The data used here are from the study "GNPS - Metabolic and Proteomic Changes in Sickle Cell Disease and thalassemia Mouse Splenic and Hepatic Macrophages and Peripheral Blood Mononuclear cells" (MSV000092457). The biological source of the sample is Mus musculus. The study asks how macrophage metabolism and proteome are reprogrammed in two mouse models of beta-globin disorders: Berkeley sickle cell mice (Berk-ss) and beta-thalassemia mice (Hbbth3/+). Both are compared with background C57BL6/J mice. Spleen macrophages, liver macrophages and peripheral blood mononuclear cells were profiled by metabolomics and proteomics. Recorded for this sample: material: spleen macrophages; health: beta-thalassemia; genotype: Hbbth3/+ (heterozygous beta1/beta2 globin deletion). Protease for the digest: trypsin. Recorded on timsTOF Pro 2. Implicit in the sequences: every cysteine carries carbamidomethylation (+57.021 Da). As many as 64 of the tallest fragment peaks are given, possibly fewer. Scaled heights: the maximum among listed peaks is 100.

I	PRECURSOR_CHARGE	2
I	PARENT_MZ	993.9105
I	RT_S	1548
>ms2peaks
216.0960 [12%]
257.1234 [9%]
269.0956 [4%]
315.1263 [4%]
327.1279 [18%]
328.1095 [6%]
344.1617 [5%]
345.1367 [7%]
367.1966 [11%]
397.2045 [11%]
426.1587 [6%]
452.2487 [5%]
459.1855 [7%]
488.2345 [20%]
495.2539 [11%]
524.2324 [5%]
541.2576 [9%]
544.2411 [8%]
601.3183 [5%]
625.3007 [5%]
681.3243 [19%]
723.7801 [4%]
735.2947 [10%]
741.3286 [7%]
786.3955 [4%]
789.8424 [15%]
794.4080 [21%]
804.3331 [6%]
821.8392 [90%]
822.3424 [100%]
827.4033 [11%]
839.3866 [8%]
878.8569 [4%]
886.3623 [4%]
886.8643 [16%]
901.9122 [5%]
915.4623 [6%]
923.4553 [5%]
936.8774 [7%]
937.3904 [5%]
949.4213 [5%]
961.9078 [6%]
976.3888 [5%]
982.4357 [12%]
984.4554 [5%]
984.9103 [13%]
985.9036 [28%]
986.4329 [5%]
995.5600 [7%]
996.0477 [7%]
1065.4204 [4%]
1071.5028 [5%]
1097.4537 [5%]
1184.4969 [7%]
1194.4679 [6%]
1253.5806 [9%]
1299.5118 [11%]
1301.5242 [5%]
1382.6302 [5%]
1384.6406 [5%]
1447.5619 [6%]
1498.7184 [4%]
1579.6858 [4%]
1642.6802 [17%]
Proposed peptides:
  NTEPVM[+15.9949]DSDGSFFM[+15.9949]YSK, secure
Elemental formula: C85H123N19O32S2
Error: +2.1 ppm
Explained intensity: 54%
Bonds covered: 10 of 16
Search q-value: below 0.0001
Neutral mass: 1985.806 Da
Order not fixed by the main ion series: P4-V5, G10-F13, Y15-K17
Labelled peaks: 397.2045 -> y3; 544.2411 -> y4; 982.4357 -> y8; 1097.4537 -> y9; 1184.4969 -> y10; 1299.5118 -> y11; 723.7801 -> y12^2; 1642.6802 -> y14; 821.8392 -> y14^2; 886.3623 -> y15^2; 936.8774 -> y16^2; 216.0960 -> b2; 345.1367 -> b3; 541.2576 -> b5; 789.8424 -> y14-64^2; 327.1279 -> b3-18; 328.1095 -> b3-17; 524.2324 -> b5-17; 961.9078 -> parent-64^2; 984.9103 -> parent-18^2; 344.1617 -> PVM[+15.9949] internal; 459.1855 -> PVM[+15.9949]D internal; 822.3424 -> y14^2+i